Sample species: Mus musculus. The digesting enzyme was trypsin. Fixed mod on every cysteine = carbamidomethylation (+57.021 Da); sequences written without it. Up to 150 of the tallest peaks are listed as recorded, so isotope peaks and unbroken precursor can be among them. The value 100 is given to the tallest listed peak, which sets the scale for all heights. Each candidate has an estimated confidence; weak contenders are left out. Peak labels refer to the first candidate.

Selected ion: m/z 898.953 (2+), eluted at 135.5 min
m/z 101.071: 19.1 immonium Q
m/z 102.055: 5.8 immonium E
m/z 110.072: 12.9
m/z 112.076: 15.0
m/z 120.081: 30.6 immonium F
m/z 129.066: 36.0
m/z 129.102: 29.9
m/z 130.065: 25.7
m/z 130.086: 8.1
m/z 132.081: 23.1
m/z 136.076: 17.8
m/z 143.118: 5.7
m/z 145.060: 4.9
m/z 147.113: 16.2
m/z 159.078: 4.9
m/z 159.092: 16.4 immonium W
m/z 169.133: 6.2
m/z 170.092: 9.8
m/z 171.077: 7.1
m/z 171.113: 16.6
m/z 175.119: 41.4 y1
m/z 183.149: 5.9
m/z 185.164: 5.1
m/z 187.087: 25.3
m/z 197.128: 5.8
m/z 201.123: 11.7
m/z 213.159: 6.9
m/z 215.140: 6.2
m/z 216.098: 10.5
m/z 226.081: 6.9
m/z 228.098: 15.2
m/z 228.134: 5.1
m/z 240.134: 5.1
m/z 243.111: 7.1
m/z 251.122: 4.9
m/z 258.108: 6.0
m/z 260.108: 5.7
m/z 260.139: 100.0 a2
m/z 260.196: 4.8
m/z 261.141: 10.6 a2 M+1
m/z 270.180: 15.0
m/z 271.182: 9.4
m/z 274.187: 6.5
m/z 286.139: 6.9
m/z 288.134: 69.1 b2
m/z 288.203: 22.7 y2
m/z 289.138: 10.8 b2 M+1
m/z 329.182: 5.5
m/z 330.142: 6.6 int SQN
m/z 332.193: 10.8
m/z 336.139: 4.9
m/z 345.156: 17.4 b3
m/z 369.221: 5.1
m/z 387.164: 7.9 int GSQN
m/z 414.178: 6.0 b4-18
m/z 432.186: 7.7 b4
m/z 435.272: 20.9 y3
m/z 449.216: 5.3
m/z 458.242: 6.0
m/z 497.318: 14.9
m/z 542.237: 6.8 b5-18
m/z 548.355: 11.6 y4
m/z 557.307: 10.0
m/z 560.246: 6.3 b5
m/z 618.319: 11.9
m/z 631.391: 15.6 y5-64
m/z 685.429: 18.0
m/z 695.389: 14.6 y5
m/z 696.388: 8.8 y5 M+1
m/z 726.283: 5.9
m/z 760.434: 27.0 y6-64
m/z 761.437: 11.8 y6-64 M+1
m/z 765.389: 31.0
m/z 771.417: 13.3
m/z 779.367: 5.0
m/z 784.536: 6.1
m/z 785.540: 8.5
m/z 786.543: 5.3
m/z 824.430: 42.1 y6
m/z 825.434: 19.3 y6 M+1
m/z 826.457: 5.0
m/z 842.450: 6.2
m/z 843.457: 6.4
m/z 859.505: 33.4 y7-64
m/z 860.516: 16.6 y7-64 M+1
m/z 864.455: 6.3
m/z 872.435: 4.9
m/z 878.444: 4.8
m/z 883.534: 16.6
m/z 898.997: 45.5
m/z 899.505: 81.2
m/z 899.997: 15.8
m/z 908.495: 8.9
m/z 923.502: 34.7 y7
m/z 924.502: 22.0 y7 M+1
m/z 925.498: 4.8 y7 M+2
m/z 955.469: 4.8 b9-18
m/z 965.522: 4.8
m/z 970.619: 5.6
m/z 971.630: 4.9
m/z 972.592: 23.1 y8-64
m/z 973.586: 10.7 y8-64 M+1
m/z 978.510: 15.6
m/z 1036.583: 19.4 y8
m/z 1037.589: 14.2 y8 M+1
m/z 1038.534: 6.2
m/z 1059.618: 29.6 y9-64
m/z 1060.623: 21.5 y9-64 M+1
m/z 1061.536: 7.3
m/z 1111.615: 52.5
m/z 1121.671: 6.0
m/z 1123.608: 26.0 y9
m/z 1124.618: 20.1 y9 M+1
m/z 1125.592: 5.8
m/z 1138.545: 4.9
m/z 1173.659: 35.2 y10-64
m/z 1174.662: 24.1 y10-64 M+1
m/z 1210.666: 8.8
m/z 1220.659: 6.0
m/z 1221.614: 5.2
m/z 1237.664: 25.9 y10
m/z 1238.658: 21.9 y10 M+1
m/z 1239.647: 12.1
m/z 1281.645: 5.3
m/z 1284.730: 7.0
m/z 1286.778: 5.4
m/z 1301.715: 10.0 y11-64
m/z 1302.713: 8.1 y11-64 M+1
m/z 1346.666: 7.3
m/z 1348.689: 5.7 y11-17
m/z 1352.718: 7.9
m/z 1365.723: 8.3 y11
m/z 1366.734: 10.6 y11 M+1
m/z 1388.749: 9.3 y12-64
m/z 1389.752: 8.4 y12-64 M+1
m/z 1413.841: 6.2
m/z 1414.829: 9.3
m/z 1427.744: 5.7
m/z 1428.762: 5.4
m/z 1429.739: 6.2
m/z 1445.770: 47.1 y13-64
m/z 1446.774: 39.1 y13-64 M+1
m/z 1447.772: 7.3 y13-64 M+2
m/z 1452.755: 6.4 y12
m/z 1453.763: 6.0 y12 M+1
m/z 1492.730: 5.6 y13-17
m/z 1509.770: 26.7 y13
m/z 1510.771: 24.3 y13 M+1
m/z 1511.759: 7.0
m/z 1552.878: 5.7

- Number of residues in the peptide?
  The peptide is 15 residues long.

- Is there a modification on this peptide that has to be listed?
  Yes, oxidation on M11.

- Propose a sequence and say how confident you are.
  - TWGSQNSLVEM[Oxidation]LFLR (confidence 0.99)

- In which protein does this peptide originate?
  Ryanodine receptor 1 (Ryr1, E9PZQ0), residues 1277 to 1291.